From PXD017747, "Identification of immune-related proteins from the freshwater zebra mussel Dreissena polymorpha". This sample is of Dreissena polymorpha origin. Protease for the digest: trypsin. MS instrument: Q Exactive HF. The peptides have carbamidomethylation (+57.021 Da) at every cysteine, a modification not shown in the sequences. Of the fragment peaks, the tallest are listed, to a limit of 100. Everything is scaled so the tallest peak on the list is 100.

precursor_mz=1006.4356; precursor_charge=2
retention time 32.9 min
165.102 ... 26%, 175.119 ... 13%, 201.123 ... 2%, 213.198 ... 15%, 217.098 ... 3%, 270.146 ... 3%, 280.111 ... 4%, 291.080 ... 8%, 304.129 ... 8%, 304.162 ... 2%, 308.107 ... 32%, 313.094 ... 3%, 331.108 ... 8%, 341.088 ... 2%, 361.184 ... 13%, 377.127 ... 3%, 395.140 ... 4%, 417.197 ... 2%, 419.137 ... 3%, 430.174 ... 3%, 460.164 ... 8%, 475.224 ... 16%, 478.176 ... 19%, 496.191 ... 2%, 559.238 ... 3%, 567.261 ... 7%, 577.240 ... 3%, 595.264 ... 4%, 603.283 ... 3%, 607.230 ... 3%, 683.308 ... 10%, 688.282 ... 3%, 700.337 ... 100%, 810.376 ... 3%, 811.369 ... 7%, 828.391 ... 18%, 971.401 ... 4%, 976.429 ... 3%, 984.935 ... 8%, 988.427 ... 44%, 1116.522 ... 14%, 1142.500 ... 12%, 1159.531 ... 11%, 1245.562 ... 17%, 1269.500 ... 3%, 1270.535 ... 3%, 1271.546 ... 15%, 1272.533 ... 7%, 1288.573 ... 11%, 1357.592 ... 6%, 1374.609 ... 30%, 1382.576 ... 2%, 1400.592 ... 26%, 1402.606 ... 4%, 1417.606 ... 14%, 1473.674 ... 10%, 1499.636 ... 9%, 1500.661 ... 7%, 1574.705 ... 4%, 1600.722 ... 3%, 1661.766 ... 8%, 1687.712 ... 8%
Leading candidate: FCSTVEEK(+43.01)CQPQNGER
Match confidence: 90%
Modified residues: carbamylation on K8 | Chemical formula: C80H126N26O31S2 | Calculated mass: 2010.8524 Da | Intensity explained: 61% | Bonds covered: 14 of 15 | Taxon: Dreissena polymorpha | Observed mass: 2010.857 Da
Assignments: 175.12 y1; 201.12 internal TV; 280.11 a2; 304.16 y2; 308.11 b2; 361.18 y3; 377.13 b3-H2O; 395.14 b3; 417.20 internal STVE; 475.22 y4; 478.18 b4-H2O; 496.19 b4; 577.24 b5-H2O; 603.28 y5; 683.31 y6-NH3; 700.34 y6; 811.37 y7-NH3; 828.39 y7; 971.40 y8-NH3; 988.43 y8; 1142.50 y9-NH3; 1159.53 y9; 1271.55 y10-NH3; 1288.57 y10; 1400.59 y11-NH3; 1417.61 y11; 1600.72 y13-NH3